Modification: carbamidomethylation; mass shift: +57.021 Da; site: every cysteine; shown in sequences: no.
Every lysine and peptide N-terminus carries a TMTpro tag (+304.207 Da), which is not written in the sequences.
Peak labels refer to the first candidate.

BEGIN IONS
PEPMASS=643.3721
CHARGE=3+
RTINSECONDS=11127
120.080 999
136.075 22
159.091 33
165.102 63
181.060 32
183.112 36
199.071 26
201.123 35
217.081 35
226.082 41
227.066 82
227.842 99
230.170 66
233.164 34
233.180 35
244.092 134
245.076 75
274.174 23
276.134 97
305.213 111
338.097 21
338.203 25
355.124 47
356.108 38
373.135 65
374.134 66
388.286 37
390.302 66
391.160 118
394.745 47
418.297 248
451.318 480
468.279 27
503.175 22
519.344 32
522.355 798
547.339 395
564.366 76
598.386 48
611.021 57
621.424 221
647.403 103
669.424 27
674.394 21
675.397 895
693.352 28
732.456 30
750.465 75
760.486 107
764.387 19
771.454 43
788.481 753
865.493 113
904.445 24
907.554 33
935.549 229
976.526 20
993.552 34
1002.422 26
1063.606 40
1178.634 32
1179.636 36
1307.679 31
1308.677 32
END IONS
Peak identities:
y1 +K: 451.318
y2 +A: 522.355
y3 +V: 621.424
y4 +E: 750.465
y5 +D: 865.493
y6 +Q: 993.552
b1 +L: 418.297
b2 +E: 547.339
b3 +Q: 675.397
b4 +L: 788.481
b5 +F: 935.549
b6 +Q: 1063.606
b7 +D: 1178.634
b8 +E: 1307.679
y4-H2O: 732.456
y6-NH3: 976.526
b4-NH3: 771.454
a1: 390.302
a2: 519.344
a3: 647.403
a4: 760.486
a5: 907.554
int(DE-CO): 217.081
int(DE-H2O): 227.066
int(QD): 244.092
int(DE): 245.076
int(FQ): 276.134
int(QDE-H2O): 355.124
int(QDE): 373.135
int(FQD): 391.160
imm. F: 120.080
tag ion: 305.213
b7+i: 1179.636
b8+i: 1308.677
Rank 1: LEQLFQDEVAK
Posterior probability: 99%
Lower-ranked matches: none
Mods: only the fixed ones | Mass error: +1.7 ppm | Explained intensity: 85% | Bond coverage: 10 of 10 | Protein match: Plectin (PLEC, Q15149) | Location: 2653-2663 | Order not shown by the fragments: none

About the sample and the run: The specimen is from Homo sapiens. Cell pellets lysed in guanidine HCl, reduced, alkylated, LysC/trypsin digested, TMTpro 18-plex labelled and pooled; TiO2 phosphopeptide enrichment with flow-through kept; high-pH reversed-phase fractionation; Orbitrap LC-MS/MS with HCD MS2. The sample: method: TMTpro 18-plex, Orbitrap HCD MS2. Cleavage enzyme: trypsin. Ions fragmented via HCD.